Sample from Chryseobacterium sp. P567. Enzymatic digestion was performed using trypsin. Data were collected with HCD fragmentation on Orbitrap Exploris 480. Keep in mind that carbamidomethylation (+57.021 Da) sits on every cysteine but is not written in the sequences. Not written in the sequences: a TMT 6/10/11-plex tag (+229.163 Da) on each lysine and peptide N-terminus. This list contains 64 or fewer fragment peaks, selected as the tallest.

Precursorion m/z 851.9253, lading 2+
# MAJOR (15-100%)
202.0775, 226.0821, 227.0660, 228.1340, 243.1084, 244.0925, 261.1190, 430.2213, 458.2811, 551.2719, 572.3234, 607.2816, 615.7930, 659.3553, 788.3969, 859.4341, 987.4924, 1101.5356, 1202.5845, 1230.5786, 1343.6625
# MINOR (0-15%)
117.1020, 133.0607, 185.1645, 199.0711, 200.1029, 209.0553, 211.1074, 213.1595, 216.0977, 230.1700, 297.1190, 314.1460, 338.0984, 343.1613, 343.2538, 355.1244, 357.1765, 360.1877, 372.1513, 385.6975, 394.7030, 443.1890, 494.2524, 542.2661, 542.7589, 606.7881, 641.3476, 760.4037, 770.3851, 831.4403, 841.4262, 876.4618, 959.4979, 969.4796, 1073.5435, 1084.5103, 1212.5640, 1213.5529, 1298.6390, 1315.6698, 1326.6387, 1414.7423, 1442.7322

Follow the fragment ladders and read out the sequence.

The neutral mass is 1701.836 Da for the 2+ precursor at m/z 851.9253.

From the C-terminus, the y series, with water plus one proton (19.018) as its origin:
y1 133.0607: +114.0429 = N
y2 261.1190: +128.0583 = Q
y3 360.1877: +99.0687 = V
Interval from the last y ion to the full peptide (MH+): 1342.66 = an unassigned stretch

b ions in order from the N-terminus, measured from a proton (1.007):
b1 343.2538: +342.2465 = L/I with the terminal +229.16
b2 458.2811: +115.0273 = D
b3 572.3234: +114.0423 = N
b4 659.3553: +87.0319 = S
b5 788.3969: +129.0416 = E
b6 859.4341: +71.0372 = A
b7 987.4924: +128.0583 = Q
b8 1101.5356: +114.0432 = N
b9 1230.5786: +129.0430 = E
b10 1343.6625: +113.0839 = L/I
b11 1442.7322: +99.0697 = V
MH+ minus water minus the last b ion: 242.10 = a gap consistent with N + Q

Matched peptide: LDNSEAQNELVQN. Calculated mass: 1701.837 Da. The masses do not tell L from I, so that choice is not read from the ladders.

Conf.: 0.99
Assigned peaks:
133.06	y1
185.16	internal LV-CO
200.10	internal AQ
213.16	internal LV
228.13	internal VQ
230.17	cleaved tag
243.11	y2-H2O
244.09	y2-NH3
261.12	y2
314.15	internal AQN
343.16	y3-NH3
343.25	b1
357.18	internal NEL
360.19	y3
372.15	internal QNE
443.19	internal EAQN
458.28	b2
572.32	b3
641.35	b4-H2O
659.36	b4
760.40	a5
770.39	b5-H2O
788.40	b5
831.44	a6
841.43	b6-H2O
859.43	b6
959.50	a7
969.48	b7-H2O
987.49	b7
1073.54	a8
1084.51	b8-NH3
1101.54	b8
1202.58	a9
1212.56	b9-H2O
1213.55	b9-NH3
1230.58	b9
1315.67	a10
1326.64	b10-NH3
1343.66	b10
1414.74	a11
1442.73	b11